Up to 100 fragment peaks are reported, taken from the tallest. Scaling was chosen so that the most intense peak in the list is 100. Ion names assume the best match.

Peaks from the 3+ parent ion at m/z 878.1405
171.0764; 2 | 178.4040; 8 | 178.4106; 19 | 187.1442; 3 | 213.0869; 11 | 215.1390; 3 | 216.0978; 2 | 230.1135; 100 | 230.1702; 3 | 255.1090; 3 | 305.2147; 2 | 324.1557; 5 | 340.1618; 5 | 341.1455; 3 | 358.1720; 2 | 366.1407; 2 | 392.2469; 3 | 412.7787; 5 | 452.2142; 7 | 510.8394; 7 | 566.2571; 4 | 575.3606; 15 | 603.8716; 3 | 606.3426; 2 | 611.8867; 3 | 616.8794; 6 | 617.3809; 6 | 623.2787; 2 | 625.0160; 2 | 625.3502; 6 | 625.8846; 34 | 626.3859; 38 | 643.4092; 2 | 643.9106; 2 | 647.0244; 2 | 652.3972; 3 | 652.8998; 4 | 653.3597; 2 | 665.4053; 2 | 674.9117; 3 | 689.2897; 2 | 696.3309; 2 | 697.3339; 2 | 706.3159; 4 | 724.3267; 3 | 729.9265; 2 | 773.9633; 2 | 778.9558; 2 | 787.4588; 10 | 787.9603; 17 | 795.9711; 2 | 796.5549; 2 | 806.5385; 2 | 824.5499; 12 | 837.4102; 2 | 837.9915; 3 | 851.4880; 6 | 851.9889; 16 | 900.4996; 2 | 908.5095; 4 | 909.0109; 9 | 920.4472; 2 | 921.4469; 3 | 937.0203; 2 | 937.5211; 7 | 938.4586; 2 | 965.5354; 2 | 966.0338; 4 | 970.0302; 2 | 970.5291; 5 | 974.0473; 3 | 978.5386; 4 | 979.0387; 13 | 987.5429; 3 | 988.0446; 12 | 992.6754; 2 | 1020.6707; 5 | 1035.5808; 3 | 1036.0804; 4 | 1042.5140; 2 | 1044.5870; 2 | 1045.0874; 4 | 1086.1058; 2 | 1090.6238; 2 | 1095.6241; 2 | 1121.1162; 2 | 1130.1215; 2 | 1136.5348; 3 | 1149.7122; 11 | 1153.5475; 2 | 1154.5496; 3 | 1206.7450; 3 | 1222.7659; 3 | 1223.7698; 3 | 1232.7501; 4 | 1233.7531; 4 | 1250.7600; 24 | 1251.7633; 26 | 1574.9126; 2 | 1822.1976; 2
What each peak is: {"y2": 230.1135, "y3": 358.1720, "b1": 392.2469, "b2": 824.5499, "b2++": 412.7787, "b4": 1020.6707, "b4++": 510.8394, "b5": 1149.7122, "b5++": 575.3606, "b6": 1250.7600, "b6++": 625.8846, "b9++": 787.4588, "b10++": 851.4880, "b11++": 908.5095, "b12++": 937.0203, "b13++": 987.5429, "y2-NH3": 213.0869, "y3-H2O": 340.1618, "y3-NH3": 341.1455, "b2-H2O": 806.5385, "b6-H2O": 1232.7501, "b6-H2O++": 616.8794, "b7-H2O++": 665.4053, "b13-H2O++": 978.5386, "b13-NH3++": 979.0387, "b14-NH3++": 1035.5808, "b15-NH3++": 1086.1058, "a2": 796.5549, "a4": 992.6754, "a6": 1222.7659, "int. TL-CO": 187.1442, "int. TL": 215.1390, "int. SQ": 216.0978, "int. PPE": 324.1557, "int. PPEQ": 452.2142, "int. PPEQN": 566.2571, "int. PPEQNG": 623.2787, "whole tag": 305.2147, "b6-H2O++ isotope": 617.3809, "b6++ isotope": 626.3859, "b9++ isotope": 787.9603, "b14-NH3++ isotope": 1036.0804, "a6 isotope": 1223.7698, "b6-H2O isotope": 1233.7531, "b6 isotope": 1251.7633}
Interpretation: [TMTpro]-SK[TMTpro]PVETPPEQNGTLTSQPN
Probability: 0.99
Other candidates: none
PTMs: a TMTpro tag on the N-terminus and a TMTpro tag on K2
Formula: C101[13C]14H188N26[15N]4O39
Calculated monoisotopic mass: 2631.4001 Da
Error: -0.2 ppm
Cleavages seen: 12 of 18
Protein match: Synaptosomal-associated protein 29 (SNAP29, O95721)
Protein's organism: Homo sapiens
Specificity: one end was not made by the enzyme
Residues whose order the peaks leave open: P3-V4, P7-E9, L14-S16, P18-N19

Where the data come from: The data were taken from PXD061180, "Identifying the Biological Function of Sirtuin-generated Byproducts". Biological source: Homo sapiens. The sample: strain: HCT116; material: cell lysate; extract: soluble fraction after 48-58 °C heat gradient; multiplexed treatments: water control, O-acetyl-ADP-ribose, ADP-ribose, nicotinamide, NAD, AMP (1 mM each). Peptides were generated by digestion with trypsin. Spectra were acquired by HCD fragmentation; the instrument was Orbitrap Fusion Lumos.